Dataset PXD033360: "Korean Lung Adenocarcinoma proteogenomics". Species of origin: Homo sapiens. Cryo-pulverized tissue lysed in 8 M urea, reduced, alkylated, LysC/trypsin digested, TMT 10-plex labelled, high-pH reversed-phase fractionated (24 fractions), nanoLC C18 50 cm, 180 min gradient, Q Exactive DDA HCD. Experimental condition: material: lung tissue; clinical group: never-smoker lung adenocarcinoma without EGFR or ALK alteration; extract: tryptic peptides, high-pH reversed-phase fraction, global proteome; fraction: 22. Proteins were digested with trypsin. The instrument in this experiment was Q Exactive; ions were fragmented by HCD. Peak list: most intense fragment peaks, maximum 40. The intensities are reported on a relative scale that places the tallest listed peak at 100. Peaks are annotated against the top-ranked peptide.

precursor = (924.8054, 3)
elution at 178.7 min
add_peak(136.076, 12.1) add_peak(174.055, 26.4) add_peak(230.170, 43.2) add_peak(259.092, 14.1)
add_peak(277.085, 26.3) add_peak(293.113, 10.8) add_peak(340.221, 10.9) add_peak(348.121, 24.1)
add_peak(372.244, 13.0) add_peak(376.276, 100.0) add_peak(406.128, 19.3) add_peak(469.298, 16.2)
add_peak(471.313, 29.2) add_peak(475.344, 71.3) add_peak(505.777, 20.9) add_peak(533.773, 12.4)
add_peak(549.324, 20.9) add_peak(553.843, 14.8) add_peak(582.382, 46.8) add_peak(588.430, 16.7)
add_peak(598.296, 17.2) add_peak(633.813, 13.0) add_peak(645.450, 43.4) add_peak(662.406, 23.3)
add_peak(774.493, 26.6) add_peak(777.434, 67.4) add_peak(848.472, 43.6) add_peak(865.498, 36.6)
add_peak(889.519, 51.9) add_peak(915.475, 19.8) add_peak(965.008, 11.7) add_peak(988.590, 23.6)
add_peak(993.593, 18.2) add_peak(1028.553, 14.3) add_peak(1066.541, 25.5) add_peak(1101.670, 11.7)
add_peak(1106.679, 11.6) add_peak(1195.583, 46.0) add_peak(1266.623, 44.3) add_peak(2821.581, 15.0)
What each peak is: 376.276 y1 +K[+229.1629] | 475.344 y2 +V | 588.430 y3 +L | 645.450 y4 +G | 774.493 y5 +E | 889.519 y6 +D | 988.590 y7 +V | 1101.670 y8 +L | 549.324 b3 +[+229.1629]-ATF | 662.406 b4 +L | 777.434 b5 +D | 848.472 b6 +A | 1066.541 b7 +W[+31.9898] | 1195.583 b8 +E | 1266.623 b9 +A | 259.092 internal EE | 277.085 internal M[+15.9949]E | 348.121 internal W[+31.9898]E | 406.128 internal M[+15.9949]EE | 230.170 tag ion
Possible identities:
1. [+229.1629]-ATFLDAW[+31.9898]EAM[+15.9949]EELVDEGLVK[+229.1629] (confidence 0.90)
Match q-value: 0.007; Protein's organism: Homo sapiens